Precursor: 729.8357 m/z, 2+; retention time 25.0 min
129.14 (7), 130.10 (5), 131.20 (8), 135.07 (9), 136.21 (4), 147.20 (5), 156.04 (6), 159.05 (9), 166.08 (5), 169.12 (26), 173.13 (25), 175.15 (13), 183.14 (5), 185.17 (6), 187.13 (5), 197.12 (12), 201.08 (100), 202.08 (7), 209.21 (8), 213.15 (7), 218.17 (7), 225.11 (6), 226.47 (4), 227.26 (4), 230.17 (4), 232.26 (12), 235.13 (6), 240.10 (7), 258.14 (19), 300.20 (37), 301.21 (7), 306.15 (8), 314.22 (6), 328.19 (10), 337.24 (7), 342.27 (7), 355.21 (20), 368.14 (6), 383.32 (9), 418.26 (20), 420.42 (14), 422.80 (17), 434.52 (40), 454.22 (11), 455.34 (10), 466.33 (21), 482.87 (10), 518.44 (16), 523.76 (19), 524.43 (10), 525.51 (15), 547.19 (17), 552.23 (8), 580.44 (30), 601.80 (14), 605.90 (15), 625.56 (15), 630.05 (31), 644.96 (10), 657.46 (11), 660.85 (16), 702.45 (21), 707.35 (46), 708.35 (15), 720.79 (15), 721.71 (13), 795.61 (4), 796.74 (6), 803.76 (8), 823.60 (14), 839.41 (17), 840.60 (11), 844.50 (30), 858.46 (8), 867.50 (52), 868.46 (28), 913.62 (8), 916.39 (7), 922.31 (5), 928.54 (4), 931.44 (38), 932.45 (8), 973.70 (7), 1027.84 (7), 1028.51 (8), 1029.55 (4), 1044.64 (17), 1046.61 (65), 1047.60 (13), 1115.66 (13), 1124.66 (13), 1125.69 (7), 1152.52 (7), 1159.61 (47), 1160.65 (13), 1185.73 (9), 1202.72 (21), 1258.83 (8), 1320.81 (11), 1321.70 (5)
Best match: AEVLDSHC(cam)ESVGR
P(correct): 99%
Other contenders: none found
PTMs: carbamidomethylation on C8; Elemental formula: C58H95N19O23S; Monoisotopic mass: 1457.6569 Da; Mass error: -0.0 ppm; Share of listed intensity explained: 45%; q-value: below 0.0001; Observed mass: 1457.657 Da; Order not fixed by the main ion series: A1-E2, S10-V11
Marked peaks: 173.13 a2, 175.15 y1, 183.14 b2-18, 201.08 b2, 232.26 y2, 300.20 b3, 314.22 y3-17, 418.26 y4, 422.80 y7^2, 466.33 y8^2, 523.76 y9^2, 547.19 y5, 580.44 y10^2, 630.05 y11^2, 707.35 y6, 708.35 y6 13C, 720.79 precursor-18^2, 844.50 y7, 931.44 y8, 932.45 y8 13C, 1028.51 y9-18, 1029.55 y9-18 13C, 1046.61 y9, 1047.60 y9 13C, 1159.61 y10, 1160.65 y10 13C

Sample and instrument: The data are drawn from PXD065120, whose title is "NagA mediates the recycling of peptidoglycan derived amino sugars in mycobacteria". The sample is from Mycolicibacterium smegmatis. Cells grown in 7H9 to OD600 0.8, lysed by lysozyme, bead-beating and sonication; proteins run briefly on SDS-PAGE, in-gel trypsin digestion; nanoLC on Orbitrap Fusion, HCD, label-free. Conditions of this sample: material: whole cells; medium: Middlebrook 7H9; time: mid-exponential phase (OD600 0.8); genotype: wild type. Protease for the digest: trypsin. MS used: Orbitrap Fusion. The fragment scans are low resolution (about ±0.5 m/z).